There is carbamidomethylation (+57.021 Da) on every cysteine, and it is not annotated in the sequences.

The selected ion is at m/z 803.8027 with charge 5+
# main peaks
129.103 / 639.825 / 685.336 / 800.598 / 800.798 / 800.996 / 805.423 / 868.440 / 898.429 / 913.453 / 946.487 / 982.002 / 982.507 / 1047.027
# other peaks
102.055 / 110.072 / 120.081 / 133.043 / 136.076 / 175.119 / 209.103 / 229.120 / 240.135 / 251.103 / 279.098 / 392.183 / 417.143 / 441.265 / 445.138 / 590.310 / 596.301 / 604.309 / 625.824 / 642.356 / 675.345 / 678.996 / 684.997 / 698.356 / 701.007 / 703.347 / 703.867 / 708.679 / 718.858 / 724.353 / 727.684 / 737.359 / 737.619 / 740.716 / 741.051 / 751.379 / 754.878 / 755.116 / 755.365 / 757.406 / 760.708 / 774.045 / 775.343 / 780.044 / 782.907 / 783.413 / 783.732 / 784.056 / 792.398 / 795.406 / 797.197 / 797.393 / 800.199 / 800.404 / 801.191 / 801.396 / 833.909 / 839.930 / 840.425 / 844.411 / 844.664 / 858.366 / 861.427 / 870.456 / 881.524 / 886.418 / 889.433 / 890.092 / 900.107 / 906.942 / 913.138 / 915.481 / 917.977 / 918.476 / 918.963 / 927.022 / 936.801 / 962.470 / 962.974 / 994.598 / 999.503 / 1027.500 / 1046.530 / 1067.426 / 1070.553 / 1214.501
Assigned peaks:
| m/z | ion |
|---|---|
| 102.055 | E immonium |
| 110.072 | H immonium |
| 120.081 | F immonium |
| 133.043 | C(cam) immonium |
| 175.119 | y1 |
| 209.103 | internal AH |
| 229.120 | internal LD |
| 604.309 | b10^2 |
| 639.825 | b11^2 |
| 642.356 | b5 |
| 675.345 | b12^2 |
| 684.997 | b18^3 |
| 685.336 | b18^3 iso1 |
| 703.867 | y12^2 |
| 708.679 | b19^3 |
| 718.858 | b13^2 |
| 727.684 | b20^3 |
| 740.716 | y21^3 |
| 741.051 | y21^3 iso1 |
| 760.708 | b21^3 |
| 782.907 | y14^2 |
| 783.413 | y14^2 iso1 |
| 783.732 | y22^3 |
| 800.199 | precursor-18^5 |
| 800.404 | precursor-17^5 |
| 800.598 | precursor-17^5 iso1 |
| 800.798 | precursor-17^5 iso2 |
| 800.996 | precursor-17^5 iso3 |
| 805.423 | y7-18 |
| 833.909 | b15^2 |
| 839.930 | y15^2 |
| 840.425 | y15^2 iso1 |
| 868.440 | y16^2 |
| 870.456 | b7 |
| 889.433 | y25^3 |
| 898.429 | b16^2 |
| 917.977 | y17^2 |
| 918.476 | y17^2 iso1 |
| 936.801 | y27^3 |
| 946.487 | y18^2 |
| 962.470 | b17^2 |
| 962.974 | b17^2 iso1 |
| 982.002 | y19^2 |
| 982.507 | y19^2 iso1 |
| 999.503 | b8 |
| 1046.530 | y20^2 |
| 1047.027 | y20^2 iso1 |
| 1070.553 | b9 |
Peptide: KRELDVEEAHAASTEEKEAGVGNGTCAPVRLPFSGFR 99%
Modifications: only the fixed ones
Elemental formula: C171H272N52O58S
Monoisotopic mass: 4013.9654 Da
Error: +2.9 ppm
Backbone bonds with an ion: 19 of 36
Protein match: m7GpppX diphosphatase (DCPS, Q96C86)
Position in protein: 12-48
Protein's organism: Homo sapiens
Neutral mass: 4013.977 Da

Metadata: The sample was sourced from Homo sapiens. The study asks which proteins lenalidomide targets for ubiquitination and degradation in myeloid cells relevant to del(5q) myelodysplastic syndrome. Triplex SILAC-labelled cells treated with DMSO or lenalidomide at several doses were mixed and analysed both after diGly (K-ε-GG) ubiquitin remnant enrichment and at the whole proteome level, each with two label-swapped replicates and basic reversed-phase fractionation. The sample: extract: whole proteome; method: triplex SILAC (light/medium/heavy), basic reversed-phase fractionation, Q Exactive; silac mix: light DMSO, medium lenalidomide 1 uM, heavy lenalidomide 10 uM; fraction: 12. Digestion enzyme: trypsin. The method of fragmentation was HCD.